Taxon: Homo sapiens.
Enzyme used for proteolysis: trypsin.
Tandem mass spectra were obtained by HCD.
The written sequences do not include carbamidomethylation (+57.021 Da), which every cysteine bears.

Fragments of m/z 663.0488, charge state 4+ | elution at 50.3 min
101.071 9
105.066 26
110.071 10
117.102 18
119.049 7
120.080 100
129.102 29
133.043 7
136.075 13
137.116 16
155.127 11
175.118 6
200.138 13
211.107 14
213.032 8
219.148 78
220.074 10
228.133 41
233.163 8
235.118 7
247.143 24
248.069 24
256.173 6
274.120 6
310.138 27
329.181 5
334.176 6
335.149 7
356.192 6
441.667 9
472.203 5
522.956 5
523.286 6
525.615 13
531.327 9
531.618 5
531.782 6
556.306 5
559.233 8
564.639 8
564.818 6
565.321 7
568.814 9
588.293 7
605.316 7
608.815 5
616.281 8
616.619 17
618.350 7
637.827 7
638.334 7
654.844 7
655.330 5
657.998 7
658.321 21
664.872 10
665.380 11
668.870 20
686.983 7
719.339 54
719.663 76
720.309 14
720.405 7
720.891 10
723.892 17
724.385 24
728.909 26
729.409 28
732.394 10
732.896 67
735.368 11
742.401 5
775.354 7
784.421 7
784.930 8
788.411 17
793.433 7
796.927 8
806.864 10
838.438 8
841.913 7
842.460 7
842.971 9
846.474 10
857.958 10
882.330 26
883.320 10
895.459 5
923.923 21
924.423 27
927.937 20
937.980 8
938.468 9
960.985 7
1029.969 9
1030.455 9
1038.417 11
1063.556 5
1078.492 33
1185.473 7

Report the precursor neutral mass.
Take the m/z, subtract 1.00728, multiply what remains by 4, and you get 2648.166 Da.

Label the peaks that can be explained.
175.12 y1 +R, 335.15 y2 +C, 472.20 y3 +H, 559.23 y4 +S, 882.33 y6 +YC, 441.67 y6(2+), 1038.42 y8 +GV, 1185.47 y9 +F, 806.86 y13(2+), 923.92 y15(2+) +PH, 616.28 y15(3+), 1029.97 y17(2+) +PD, 686.98 y17(3+), 1078.49 y18(2+) +P, 719.34 y18(3+), 247.14 b2 +FV, 334.18 b3 +S, 219.15 a2, 310.14 internal PPD, 110.07 H immonium, 120.08 F immonium, 133.04 C(cam) immonium, 136.08 Y immonium, 616.62 y15(3+) iso1, 924.42 y15(2+) iso1

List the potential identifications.
FVSCPPDPHKGIEFGVYCSHCR (very high)